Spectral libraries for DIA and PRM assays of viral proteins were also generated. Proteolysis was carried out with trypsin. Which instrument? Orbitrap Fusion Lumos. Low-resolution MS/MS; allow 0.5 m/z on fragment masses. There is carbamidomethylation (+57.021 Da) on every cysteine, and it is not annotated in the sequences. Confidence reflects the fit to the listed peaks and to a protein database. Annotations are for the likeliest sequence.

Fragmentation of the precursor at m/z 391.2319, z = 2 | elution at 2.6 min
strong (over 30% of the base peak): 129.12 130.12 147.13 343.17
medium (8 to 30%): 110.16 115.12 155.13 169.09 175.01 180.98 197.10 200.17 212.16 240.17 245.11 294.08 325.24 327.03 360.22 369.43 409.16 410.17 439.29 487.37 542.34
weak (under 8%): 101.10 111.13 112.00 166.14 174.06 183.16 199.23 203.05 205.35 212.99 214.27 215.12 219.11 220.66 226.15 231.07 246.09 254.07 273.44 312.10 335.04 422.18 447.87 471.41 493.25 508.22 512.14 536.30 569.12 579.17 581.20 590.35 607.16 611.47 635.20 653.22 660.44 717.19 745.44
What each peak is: 147.13 y1; 343.17 y3; 471.41 y4; 542.34 y5; 112.00 b1; 240.17 b2; 439.29 b4; 536.30 b5; 129.12 y1-H2O; 325.24 y3-H2O; 294.08 b3-NH3; 422.18 b4-NH3; 212.16 a2
Call: (pyro)-QQAKPVK
Match confidence: firm, 99%
Monoisotopic mass: 780.4494 Da | Precursor mass error: -0.2 ppm | Explained intensity: 41% | Bonds covered: 6 of 6 | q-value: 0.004 | Precursor neutral mass: 780.449 Da